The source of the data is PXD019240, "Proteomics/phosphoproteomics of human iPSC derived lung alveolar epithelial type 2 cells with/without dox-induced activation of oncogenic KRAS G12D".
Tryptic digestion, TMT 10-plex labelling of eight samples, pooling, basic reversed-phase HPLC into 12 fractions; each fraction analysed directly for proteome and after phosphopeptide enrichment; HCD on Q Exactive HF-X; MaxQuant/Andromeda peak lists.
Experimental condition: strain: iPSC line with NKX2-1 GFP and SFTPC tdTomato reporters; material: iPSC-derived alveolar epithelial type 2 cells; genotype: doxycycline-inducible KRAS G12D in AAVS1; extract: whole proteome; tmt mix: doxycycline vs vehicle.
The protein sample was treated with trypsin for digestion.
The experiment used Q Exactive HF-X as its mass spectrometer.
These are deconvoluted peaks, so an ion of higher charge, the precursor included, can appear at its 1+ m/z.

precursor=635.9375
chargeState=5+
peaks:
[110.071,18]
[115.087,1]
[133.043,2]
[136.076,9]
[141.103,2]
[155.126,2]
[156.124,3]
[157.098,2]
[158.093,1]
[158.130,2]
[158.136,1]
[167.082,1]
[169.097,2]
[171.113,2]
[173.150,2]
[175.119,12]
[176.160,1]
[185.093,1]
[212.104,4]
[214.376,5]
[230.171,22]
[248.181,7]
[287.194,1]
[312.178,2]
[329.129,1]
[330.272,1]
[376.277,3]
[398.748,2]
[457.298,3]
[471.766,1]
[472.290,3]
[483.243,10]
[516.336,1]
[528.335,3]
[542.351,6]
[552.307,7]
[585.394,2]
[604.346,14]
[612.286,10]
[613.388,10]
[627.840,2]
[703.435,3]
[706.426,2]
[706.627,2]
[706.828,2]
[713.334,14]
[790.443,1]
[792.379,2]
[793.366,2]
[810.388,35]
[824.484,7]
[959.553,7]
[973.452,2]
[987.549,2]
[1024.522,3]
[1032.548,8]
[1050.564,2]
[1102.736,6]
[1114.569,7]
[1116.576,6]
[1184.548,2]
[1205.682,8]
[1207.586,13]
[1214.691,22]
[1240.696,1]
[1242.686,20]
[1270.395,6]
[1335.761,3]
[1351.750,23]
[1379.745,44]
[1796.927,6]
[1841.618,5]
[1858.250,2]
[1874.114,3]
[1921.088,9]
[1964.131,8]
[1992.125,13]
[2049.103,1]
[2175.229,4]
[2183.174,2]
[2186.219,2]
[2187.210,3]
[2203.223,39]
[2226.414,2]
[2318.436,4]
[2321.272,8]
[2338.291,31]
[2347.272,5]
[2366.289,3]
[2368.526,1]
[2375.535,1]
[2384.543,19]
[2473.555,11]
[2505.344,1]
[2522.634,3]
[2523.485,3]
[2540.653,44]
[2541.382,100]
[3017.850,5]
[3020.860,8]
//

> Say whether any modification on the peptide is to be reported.
Yes, record a TMT 6/10/11-plex tag on the N-terminus, carbamidomethylation on C5 and a TMT 6/10/11-plex tag on K14.

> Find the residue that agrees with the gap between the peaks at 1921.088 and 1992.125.
Taking the difference yields 71.037, in agreement with alanine (A), residue mass 71.037.

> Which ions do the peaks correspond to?
175.12 is y1 +R, 312.18 is y2 +H, 483.24 is y4 +GN, 612.29 is y5 +E, 713.33 is y6 +T, 810.39 is y7 +P, 973.45 is y8 +Y, 1184.55 is y10 +PN, 1796.93 is y14, 287.19 is b1 +(+229.16)-G, 457.30 is b3 +LG, 528.34 is b4 +A, 1032.55 is b8, 1242.69 is b10 +PI, 1379.75 is b11 +H, 1921.09 is b14 +PSK(+229.16), 1992.13 is b15 +A, 2203.22 is b17 +PN, 2366.29 is b18 +Y, 158.09 is y1-NH3, 792.38 is y7-H2O, 793.37 is y7-NH3, 1214.69 is a10, 1351.75 is a11, 1964.13 is a15, 2175.23 is a17, 2338.29 is a18, 516.34 is int. SK(+229.16)A, 542.35 is int. PSK(+229.16), 613.39 is int. PSK(+229.16)A, 824.48 is int. PSK(+229.16)APN, 110.07 is immonium H, 133.04 is immonium C(cam), 136.08 is immonium Y, 230.17 is cleaved tag

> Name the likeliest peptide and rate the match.
(+229.16)-GLGAC(+57.02)TSRPIHPSK(+229.16)APNYPTEGNHR - secure, 99%